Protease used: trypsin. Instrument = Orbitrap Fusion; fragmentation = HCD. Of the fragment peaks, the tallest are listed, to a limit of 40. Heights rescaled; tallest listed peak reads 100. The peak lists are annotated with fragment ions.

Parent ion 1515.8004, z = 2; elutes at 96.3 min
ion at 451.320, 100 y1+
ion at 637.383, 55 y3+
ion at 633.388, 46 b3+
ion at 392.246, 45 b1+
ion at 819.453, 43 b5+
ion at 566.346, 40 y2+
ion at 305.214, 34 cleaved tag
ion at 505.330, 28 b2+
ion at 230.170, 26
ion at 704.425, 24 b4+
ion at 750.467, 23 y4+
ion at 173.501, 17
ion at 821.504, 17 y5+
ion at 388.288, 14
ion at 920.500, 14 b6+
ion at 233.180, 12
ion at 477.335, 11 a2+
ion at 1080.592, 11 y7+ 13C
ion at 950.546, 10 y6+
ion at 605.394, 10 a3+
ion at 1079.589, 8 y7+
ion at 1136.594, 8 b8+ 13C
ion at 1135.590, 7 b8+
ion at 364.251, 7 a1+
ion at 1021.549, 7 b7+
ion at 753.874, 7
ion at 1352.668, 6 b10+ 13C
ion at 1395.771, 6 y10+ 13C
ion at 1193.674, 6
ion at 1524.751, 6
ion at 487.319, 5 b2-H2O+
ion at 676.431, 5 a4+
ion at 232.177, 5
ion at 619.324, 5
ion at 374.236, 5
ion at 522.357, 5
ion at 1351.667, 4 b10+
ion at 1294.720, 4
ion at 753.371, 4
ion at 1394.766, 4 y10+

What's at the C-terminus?
K (lysine).

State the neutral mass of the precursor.
First m/z − 1.00728, then × 2: 3029.586 Da.

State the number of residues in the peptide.
A total of 23 residues.

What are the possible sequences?
[TMTpro]-SLQADTTNTDTALTTLEEALADK[TMTpro] - firm

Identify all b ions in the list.
b1, b2, b3, b4, b5, b6, b7, b8 and b10.

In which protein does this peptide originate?
ELKS/Rab6-interacting/CAST family member 1 (Erc1, Q811U3), residues 575 to 597.